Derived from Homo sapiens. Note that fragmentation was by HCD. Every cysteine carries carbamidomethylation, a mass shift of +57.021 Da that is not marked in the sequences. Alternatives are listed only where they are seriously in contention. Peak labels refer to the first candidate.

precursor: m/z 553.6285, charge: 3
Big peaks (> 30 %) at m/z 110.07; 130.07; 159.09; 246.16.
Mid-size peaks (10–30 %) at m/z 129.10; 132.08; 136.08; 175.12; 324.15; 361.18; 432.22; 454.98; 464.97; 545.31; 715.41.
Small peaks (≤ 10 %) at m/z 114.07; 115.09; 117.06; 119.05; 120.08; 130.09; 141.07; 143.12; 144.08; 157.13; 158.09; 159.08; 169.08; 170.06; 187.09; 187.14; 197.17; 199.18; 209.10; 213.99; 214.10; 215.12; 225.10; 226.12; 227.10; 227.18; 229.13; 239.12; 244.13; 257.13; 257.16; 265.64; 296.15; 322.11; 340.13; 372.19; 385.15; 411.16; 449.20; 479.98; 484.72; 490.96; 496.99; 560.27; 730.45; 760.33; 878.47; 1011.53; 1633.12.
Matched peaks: 110.07 imm H, 136.08 imm Y, 158.09 y1-NH3+, 159.09 imm W, 175.12 y1+, 199.18 internal-IL-CO, 227.18 internal-IL, 229.13 y2-NH3+, 244.13 internal-DK, 246.16 y2+, 296.15 a2+, 324.15 b2+, 361.18 y3+, 432.22 y4+, 545.31 y5+, 715.41 y7+, 878.47 y8+
Leading candidate: HWTLDKYGILADAR - confident, 99%
Modifications: none | Share of listed intensity explained: 59% | Bonds covered: 8 of 13 | Protein match: Fermitin family homolog 3 (FERMT3, Q86UX7) | Protein's organism: Homo sapiens | Order not shown by the fragments: H1-W2, T3-K6, G8-I9